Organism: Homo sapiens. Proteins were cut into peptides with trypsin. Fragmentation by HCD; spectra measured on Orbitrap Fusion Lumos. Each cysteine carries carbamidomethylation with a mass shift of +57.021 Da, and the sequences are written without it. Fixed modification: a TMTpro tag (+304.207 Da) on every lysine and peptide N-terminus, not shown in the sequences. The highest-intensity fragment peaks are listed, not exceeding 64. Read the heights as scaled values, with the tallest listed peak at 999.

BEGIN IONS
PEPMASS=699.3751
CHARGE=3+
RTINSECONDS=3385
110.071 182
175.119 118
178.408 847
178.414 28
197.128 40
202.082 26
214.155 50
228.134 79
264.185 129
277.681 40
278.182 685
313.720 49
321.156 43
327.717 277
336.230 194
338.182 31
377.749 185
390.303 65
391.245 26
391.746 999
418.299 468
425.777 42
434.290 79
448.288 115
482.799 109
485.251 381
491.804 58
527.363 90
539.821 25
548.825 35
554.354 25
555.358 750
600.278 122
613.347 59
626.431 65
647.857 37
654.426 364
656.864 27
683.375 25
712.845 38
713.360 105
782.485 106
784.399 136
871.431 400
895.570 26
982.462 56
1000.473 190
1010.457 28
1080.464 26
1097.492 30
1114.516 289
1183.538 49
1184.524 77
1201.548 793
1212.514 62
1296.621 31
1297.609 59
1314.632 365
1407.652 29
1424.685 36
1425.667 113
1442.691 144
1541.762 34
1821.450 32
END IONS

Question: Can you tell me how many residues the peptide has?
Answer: A total of 15 residues.

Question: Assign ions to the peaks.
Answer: 175.119 [y1 +R] | 338.182 [y2 +Y] | 485.251 [y3 +F] | 600.278 [y4 +D] | 713.360 [y5 +I] | 784.399 [y6 +A] | 871.431 [y7 +S] | 1000.473 [y8 +E] | 1114.516 [y9 +N] | 1201.548 [y10 +S] | 1314.632 [y11 +I] | 1442.691 [y12 +Q] | 1541.762 [y13 +V] | 418.299 [b1 +L] | 555.358 [b2 +H] | 278.182 [b2²⁺] | 654.426 [b3 +V] | 327.717 [b3²⁺] | 782.485 [b4 +Q] | 391.746 [b4²⁺] | 895.570 [b5 +I] | 448.288 [b5²⁺] | 491.804 [b6²⁺ +S] | 548.825 [b7²⁺ +N] | 613.347 [b8²⁺ +E] | 656.864 [b9²⁺ +S] | 321.156 [y2-NH3] | 982.462 [y8-H2O] | 1097.492 [y9-NH3] | 1183.538 [y10-H2O] | 1184.524 [y10-NH3] | 1296.621 [y11-H2O] | 1297.609 [y11-NH3] | 1424.685 [y12-H2O] | 1425.667 [y12-NH3] | 712.845 [y12-H2O²⁺] | 482.799 [b6-H2O²⁺] | 539.821 [b7-H2O²⁺] | 647.857 [b9-H2O²⁺] | 683.375 [b10-H2O²⁺] | 390.303 [a1] | 527.363 [a2] | 626.431 [a3] | 202.082 [internal-SN] | 228.134 [internal-VQ] | 110.071 [imm H]

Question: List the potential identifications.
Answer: LHVQISNESAIDFYR (very high)

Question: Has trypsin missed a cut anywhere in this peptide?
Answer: None.